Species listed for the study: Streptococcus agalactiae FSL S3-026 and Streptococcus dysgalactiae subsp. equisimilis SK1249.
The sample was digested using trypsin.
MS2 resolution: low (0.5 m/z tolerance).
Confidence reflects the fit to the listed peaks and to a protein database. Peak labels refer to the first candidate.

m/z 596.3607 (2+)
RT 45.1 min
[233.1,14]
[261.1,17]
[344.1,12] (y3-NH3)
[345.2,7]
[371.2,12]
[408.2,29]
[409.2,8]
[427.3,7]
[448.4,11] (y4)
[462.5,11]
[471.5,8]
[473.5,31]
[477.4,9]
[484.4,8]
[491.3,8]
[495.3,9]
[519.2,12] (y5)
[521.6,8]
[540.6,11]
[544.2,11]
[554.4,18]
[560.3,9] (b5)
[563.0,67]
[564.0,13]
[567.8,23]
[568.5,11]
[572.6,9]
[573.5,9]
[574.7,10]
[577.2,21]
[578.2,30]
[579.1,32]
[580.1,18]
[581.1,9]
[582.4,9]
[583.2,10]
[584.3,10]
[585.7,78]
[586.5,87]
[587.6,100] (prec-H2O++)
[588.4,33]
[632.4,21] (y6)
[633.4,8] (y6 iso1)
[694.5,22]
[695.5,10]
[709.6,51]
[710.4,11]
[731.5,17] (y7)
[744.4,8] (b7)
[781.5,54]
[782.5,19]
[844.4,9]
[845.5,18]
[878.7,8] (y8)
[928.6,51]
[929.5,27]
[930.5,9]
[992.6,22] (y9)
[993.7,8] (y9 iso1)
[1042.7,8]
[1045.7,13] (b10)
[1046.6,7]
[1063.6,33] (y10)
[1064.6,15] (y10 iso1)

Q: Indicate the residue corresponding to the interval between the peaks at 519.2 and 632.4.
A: Difference 113.2, in line with leucine or isoleucine (L/I) (residue mass 113.1).

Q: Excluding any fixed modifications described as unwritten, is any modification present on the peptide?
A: No, none to report.

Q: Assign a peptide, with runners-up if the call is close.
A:
1) KANFVLASTIK [99%]

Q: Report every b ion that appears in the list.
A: b5, b7 and b10.

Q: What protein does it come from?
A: BMP family protein (QP229_09080, A0AAW6XZA3, Streptococcus agalactiae), residues 272 to 282.